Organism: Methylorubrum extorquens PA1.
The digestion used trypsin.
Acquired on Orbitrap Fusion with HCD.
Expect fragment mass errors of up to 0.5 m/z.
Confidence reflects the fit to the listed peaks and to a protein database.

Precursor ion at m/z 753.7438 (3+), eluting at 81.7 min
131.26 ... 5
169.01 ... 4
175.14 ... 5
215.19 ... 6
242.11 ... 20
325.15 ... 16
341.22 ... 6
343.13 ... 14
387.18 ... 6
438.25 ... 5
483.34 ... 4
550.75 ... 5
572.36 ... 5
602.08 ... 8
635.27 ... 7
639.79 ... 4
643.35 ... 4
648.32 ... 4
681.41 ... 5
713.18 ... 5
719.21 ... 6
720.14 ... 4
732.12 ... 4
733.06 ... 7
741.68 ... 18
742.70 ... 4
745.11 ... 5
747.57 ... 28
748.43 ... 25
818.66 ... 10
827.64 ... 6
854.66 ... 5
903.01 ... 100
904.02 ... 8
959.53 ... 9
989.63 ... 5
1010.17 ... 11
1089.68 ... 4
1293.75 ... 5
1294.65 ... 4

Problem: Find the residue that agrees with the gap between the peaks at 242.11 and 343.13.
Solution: The match is threonine (T): gap 101.02, residue mass 101.05.

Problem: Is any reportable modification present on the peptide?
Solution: The answer is no.

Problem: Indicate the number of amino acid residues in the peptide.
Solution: Number of residues: 22.

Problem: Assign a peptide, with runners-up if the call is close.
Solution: {"LQTLPAGDGLGFYVALAGKPDR": "very high, 99%"}

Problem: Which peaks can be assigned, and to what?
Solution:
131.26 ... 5 ?
169.01 ... 4 ?
175.14 ... 5 y1+
215.19 ... 6 ?
242.11 ... 20 b2+
325.15 ... 16 b3-H2O+
341.22 ... 6 ?
343.13 ... 14 b3+
387.18 ... 6 y3+
438.25 ... 5 b4-H2O+
483.34 ... 4 ?
550.75 ... 5 ?
572.36 ... 5 y5+
602.08 ... 8 y18+++
635.27 ... 7 ?
639.79 ... 4 y19+++
643.35 ... 4 y6+
648.32 ... 4 ?
681.41 ... 5 b7+
713.18 ... 5 ?
719.21 ... 6 ?
720.14 ... 4 ?
732.12 ... 4 ?
733.06 ... 7 ?
741.68 ... 18 ?
742.70 ... 4 ?
745.11 ... 5 ?
747.57 ... 28 precursor-H2O+++
748.43 ... 25 ?
818.66 ... 10 y16++
827.64 ... 6 y8+
854.66 ... 5 ?
903.01 ... 100 ?
904.02 ... 8 ?
959.53 ... 9 ?
989.63 ... 5 ?
1010.17 ... 11 ?
1089.68 ... 4 y10+
1293.75 ... 5 y12+
1294.65 ... 4 y12+ isotope

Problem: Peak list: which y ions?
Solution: y1, y3, y5, y6, y8, y10, y12, y16, y18 and y19.

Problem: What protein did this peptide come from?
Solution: Uncharacterized protein (BK022_15125, A0A1S1P3Z5), residues 89 to 110.

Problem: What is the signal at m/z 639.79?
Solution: That's y19+++ at m/z 639.79, in other words the last 19 residues (LPAGDGLGFYVALAGKPDR), charge 3+.

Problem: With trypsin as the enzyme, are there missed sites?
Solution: Missed sites: 0.